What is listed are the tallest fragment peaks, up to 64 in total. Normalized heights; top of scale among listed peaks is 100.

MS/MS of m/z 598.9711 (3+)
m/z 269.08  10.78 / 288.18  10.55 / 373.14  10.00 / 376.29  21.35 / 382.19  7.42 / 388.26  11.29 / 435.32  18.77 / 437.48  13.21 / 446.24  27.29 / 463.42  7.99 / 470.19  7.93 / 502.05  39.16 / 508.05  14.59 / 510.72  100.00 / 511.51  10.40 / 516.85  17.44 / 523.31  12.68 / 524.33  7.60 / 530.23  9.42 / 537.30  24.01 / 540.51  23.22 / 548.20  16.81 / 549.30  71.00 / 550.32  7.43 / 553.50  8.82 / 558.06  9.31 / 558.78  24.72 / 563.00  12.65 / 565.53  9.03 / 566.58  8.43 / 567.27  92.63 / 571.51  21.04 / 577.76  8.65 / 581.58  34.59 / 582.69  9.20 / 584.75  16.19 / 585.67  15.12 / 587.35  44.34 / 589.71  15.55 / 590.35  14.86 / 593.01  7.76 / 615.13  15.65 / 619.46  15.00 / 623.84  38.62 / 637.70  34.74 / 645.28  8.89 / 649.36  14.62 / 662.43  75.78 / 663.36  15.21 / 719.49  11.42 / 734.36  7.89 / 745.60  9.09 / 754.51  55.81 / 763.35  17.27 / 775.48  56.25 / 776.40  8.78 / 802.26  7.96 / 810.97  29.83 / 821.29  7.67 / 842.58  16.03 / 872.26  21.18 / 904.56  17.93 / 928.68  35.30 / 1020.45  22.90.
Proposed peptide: (tmt)-SC(cam)DGNQELLNFLR 0.99
Mods: a TMT 6/10/11-plex tag on the N-terminus and carbamidomethylation on C2; Chemical formula: C73[13C]4H124N21[15N]O25S; Precursor error: -1.0 ppm; Matched intensity: 52%; Source protein: Tyrosine-protein kinase BAZ1B (BAZ1B, Q9UIG0); Position in protein: 1044-1056; Organism: Homo sapiens; Residues the ladder does not order: S1-G4
Peaks accounted for: [(510.72, "b7 2+"), (567.27, "b8 2+"), (662.43, "y5"), (549.30, "y4"), (775.48, "y6"), (754.51, "b11 2+"), (623.84, "b9 2+"), (810.97, "b12 2+"), (446.24, "b6 2+"), (1020.45, "b7"), (435.32, "y3"), (904.56, "y7"), (516.85, "y8 2+"), (763.35, "b5"), (663.36, "y5 isotope"), (649.36, "b4"), (388.26, "y6 2+"), (288.18, "y2"), (776.40, "y6 isotope"), (593.01, "p-H2O 3+"), (550.32, "y4 isotope"), (382.19, "b5 2+")]

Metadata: Sample: Homo sapiens. The sample: fraction: 5. The sample was digested using trypsin. Mass spectrometer: Orbitrap Fusion Lumos. Fragmentation method: CID. Fragment m/z values are accurate only to about 0.5.